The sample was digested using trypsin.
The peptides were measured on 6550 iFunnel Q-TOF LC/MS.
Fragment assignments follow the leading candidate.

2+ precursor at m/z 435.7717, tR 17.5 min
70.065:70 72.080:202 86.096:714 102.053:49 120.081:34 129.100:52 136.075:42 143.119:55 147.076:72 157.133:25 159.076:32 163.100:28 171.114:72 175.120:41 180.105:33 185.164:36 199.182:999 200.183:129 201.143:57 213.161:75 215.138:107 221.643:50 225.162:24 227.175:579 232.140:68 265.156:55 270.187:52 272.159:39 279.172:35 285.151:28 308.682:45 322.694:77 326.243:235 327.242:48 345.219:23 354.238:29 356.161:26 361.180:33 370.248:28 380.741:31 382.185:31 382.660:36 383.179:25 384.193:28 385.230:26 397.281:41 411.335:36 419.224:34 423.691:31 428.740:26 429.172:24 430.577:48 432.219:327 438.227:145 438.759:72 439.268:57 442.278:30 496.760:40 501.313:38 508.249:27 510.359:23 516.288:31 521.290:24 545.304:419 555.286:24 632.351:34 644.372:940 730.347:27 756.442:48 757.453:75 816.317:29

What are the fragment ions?
y1 +R 175.120, y2 +G 232.140, y3 +E 361.180, y4 +A 432.219, y5 +L 545.304, y6 +V 644.372, y7 +I 757.453, b2 +LI 227.175, b3 +V 326.243, b5 +LA 510.359, a2 199.182, internal IV-CO 185.164, internal IV 213.161, internal IVLA 397.281, immonium V 72.080, immonium L/I 86.096, immonium E 102.053

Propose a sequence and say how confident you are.
LIVLAEGR, probability 99%

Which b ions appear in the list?
b2, b3 and b5.

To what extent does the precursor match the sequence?
Theoretical m/z = 435.7740, thus error = -5.3 ppm.

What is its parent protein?
Adenosylhomocysteinase (ahcY, G4SUH2), residues 334 to 341.